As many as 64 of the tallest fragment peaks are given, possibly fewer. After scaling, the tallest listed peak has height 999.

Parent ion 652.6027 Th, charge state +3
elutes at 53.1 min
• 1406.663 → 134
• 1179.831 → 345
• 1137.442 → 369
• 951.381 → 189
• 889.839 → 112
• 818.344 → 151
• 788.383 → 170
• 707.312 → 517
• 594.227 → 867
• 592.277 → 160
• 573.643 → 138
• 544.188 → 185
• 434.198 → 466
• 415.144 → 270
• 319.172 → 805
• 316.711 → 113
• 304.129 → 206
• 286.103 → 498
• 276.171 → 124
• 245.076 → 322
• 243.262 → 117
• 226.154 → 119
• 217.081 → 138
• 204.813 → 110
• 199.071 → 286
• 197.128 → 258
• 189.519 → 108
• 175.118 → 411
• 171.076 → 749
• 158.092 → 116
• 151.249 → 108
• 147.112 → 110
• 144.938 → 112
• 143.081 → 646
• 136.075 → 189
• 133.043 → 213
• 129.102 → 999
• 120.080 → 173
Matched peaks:
175.118,y1 +R
319.172,y3 +SG
434.198,y4 +D
594.227,y5 +C[+57.0215]
707.312,y6 +L
951.381,y8 +DE
1137.442,y10 +GE
171.076,b2 +[+26.0157]-SG
286.103,b3 +D
415.144,b4 +E
544.188,b5 +E
158.092,y1-NH3
818.344,y7-H2O
143.081,a2
217.081,internal DE-CO
245.076,internal DE
276.171,internal FK
120.080,imm. F
133.043,imm. C(cam)
Peptide: [+26.0157]-SGDEEFKGEDELC[+57.0215]DSGR
Confidence in the match: very likely, 90%
Theoretical neutral mass: 1954.7851 Da; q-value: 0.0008; Protein: A-kinase anchor protein 8 (AKAP8, O43823); Position in protein: 339-355; Protein's organism: Homo sapiens; Measured neutral mass: 1954.786 Da

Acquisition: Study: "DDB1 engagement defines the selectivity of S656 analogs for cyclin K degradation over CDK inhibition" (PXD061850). The analysed material came from Homo sapiens. The study characterises S656, a molecular glue degrader that drives CRL4-dependent degradation of cyclin K, found in a phenotypic screen of primary acute myeloid leukemia specimens. Whole-proteome mass spectrometry compared OCI-AML5 cells treated for 5 hours with 8 µM S656 or DMSO vehicle in biological triplicate. Digestion was done with trypsin. Instrument: Q Exactive HF (fragmentation by HCD).